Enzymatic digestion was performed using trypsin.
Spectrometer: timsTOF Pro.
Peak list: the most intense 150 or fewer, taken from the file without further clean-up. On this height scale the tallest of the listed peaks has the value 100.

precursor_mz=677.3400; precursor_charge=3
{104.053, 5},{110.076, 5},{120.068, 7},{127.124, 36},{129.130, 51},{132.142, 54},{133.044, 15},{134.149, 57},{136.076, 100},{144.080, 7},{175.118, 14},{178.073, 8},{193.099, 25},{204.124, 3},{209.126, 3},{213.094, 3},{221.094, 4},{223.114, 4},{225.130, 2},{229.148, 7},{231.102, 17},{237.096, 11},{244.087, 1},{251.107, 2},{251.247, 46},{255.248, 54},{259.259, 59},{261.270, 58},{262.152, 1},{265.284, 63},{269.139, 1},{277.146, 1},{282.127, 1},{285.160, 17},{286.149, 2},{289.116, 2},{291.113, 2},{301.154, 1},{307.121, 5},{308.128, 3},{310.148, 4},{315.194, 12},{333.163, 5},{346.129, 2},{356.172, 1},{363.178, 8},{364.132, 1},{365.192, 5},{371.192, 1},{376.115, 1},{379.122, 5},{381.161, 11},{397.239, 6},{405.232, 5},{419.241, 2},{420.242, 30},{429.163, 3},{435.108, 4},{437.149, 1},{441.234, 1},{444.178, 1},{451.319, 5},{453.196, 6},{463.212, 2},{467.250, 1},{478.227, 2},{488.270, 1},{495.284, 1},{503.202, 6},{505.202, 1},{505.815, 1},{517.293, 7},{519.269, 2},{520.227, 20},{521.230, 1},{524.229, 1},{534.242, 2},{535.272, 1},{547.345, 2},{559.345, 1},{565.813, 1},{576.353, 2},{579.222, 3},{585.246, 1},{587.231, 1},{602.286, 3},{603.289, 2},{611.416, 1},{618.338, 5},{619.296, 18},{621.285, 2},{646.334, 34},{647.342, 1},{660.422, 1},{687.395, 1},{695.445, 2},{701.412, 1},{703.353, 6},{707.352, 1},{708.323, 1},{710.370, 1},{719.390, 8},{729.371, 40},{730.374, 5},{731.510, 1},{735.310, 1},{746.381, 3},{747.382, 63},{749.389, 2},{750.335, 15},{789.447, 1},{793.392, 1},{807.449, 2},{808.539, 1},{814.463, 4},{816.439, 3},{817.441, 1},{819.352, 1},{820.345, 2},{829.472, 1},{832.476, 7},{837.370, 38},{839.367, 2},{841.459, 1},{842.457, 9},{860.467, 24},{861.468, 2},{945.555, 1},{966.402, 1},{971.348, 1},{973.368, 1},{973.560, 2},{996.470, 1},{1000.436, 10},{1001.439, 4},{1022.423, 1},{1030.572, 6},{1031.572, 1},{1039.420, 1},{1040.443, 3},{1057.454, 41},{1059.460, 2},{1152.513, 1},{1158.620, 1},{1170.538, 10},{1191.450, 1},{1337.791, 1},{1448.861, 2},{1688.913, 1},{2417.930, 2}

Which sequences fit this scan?
[TMTpro]-DPETLLGYSMVGC[Carbamidomethyl]QR
Confidence: very high
Alternative assignments: -

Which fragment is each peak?
136.076 (Imm-Y) | 747.382 (b4) | 134.149 (reporter) | 132.142 (reporter) | 129.130 (reporter) | 1057.454 (y9) | 729.371 (b4-H2O) | 837.370 (y7) | 127.124 (reporter) | 646.334 (b3) | 420.242 (b1) | 860.467 (b5) | 520.227 (y4) | 619.296 (y5) | 750.335 (y6) | 133.044 (Imm-C(cam)) | 175.118 (y1) | 1000.436 (y8) | 1170.538 (y10) | 842.457 (b5-H2O) | 719.390 (a4) | 517.293 (b2) | 832.476 (a5) | 503.202 (y4-NH3) | 1030.572 (b7) | 104.053 (Imm-M) | 730.374 (b4-H2O M+1) | 618.338 (a3) | 310.148 (y5^2) | 1001.439 (y8 M+1) | 463.212 (y3) | 973.560 (b6) | 820.345 (y7-NH3) | 286.149 (y2-NH3) | 861.468 (b5 M+1) | 1152.513 (y10-H2O) | 441.234 (internal PETL) | 945.555 (a6) | 1031.572 (b7 M+1) | 521.230 (y4 M+1) | 819.352 (y7-H2O) | 647.342 (b3 M+1)

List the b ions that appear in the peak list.
b1, b2, b3, b4, b5, b6 and b7.

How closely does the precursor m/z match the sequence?
The theoretical value, m/z 677.3384, yields a relative error of +2.4 ppm.